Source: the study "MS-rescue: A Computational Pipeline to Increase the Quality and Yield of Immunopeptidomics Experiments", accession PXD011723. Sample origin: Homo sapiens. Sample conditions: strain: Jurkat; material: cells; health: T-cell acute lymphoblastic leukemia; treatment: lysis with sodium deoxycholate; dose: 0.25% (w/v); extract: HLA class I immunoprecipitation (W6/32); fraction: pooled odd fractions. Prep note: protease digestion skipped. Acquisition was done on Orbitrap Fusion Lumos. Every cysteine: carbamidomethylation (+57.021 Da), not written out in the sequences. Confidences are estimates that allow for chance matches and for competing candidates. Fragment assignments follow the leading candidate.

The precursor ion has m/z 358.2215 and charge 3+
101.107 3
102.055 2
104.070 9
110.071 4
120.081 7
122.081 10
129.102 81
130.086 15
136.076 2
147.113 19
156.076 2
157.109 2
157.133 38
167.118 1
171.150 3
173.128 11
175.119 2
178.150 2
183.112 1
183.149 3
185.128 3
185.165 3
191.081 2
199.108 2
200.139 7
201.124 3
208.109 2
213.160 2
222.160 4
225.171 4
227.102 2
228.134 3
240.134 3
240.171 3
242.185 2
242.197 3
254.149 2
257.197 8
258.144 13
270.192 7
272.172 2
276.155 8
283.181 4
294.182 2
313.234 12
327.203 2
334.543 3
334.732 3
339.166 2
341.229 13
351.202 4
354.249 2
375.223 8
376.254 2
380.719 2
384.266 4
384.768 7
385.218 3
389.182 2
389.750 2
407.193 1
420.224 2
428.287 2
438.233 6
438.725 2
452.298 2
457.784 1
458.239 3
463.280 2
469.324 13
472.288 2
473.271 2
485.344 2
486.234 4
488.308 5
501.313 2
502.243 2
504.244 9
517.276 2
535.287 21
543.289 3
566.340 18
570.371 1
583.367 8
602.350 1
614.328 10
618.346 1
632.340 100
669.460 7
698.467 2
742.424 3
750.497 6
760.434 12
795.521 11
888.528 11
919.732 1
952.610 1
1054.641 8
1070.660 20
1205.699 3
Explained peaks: 147.113 -> y1+, 294.182 -> y2+, 351.202 -> y3+, 438.233 -> y4+, 535.287 -> y5+, 632.340 -> y6+, 760.434 -> y7+, 380.719 -> y7++, 254.149 -> y7+++, 888.528 -> y8+, 501.313 -> y9++, 334.543 -> y9+++, 185.128 -> b2+, 129.102 -> y1-H2O+, 130.086 -> y1-NH3+, 420.224 -> y4-H2O+, 517.276 -> y5-H2O+, 614.328 -> y6-H2O+, 742.424 -> y7-H2O+, 167.118 -> b2-H2O+, 157.133 -> a2+, 339.166 -> int(PPSG), 354.249 -> int(KKP), 389.182 -> int(PSGF), 486.234 -> int(PPSGF), 101.107 -> K immonium, 120.081 -> F immonium
Plausible peptides:
1. AIKKPPSGFK, 0.99
PTMs: none
Precursor mass error: -1.3 ppm
Matched intensity: 52%
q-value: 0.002
Organism: Homo sapiens
Residues the ladder does not order: none
Looks chimeric with: RIAKNLVEK (3+, m/z 357.56): 270.192 -> b2+, 276.155 -> y2+, 341.229 -> b3+, 375.223 -> y3+, 469.324 -> b4+, 488.308 -> y4+, 583.367 -> b5+, 602.350 -> y5+, 795.521 -> b7+